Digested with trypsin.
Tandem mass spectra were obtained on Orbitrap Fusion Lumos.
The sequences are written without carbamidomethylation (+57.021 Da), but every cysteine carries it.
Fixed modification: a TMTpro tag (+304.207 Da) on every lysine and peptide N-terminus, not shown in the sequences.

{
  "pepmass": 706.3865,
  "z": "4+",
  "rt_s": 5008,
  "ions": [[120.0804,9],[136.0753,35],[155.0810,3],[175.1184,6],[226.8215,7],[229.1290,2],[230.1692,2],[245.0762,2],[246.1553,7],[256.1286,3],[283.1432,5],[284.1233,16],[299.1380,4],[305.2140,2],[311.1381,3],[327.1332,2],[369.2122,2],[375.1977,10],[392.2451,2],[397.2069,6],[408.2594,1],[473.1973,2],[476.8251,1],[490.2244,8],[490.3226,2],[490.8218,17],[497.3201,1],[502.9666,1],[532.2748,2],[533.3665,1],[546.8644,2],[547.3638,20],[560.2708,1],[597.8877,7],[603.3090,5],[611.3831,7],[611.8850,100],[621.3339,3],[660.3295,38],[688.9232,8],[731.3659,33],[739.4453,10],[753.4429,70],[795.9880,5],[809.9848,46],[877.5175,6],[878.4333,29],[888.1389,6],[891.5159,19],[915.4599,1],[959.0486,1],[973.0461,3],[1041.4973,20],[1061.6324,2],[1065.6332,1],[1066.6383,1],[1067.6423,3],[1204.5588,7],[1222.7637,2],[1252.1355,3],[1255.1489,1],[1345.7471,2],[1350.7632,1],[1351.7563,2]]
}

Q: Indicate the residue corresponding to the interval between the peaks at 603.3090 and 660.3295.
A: They sit 57.0205 apart, and that matches glycine (G) (residue mass 57.0215).

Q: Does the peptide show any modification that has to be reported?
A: No modifications to list.

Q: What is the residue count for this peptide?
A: Peptide length = 20 residues.

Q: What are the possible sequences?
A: SVGKLEPGELYYFAGIDEAR [very strong]

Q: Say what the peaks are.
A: 175.12: y1 +R | 246.16: y2 +A | 375.20: y3 +E | 490.22: y4 +D | 603.31: y5 +I | 660.33: y6 +G | 731.37: y7 +A | 878.43: y8 +F | 1041.50: y9 +Y | 1204.56: y10 +Y | 392.25: b1 +S | 490.82: b4 2+ +VGK | 547.36: b5 2+ +L | 1222.76: b6 +E | 611.89: b6 2+ | 688.92: b8 2+ +PG | 753.44: b9 2+ +E | 809.98: b10 2+ +L | 891.52: b11 2+ +Y | 973.05: b12 2+ +Y | 229.13: y2-NH3 | 473.20: y4-NH3 | 155.08: int PG | 245.08: int DE | 283.14: int YF-CO | 284.12: int EPG | 299.14: int YY-CO | 311.14: int YF | 327.13: int YY | 397.21: int LEPG | 560.27: int PGELY | 120.08: immonium F | 136.08: immonium Y | 305.21: tag ion

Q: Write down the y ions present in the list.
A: y1, y2, y3, y4, y5, y6, y7, y8, y9 and y10.

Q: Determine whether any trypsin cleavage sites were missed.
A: Yes: after K4 (1 in all).

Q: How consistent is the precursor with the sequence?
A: Since the calculated m/z is 706.3860, the error works out to +0.8 ppm.

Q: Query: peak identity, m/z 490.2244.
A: m/z 490.2244, ion y4, the last 4 residues (DEAR), charge 1+.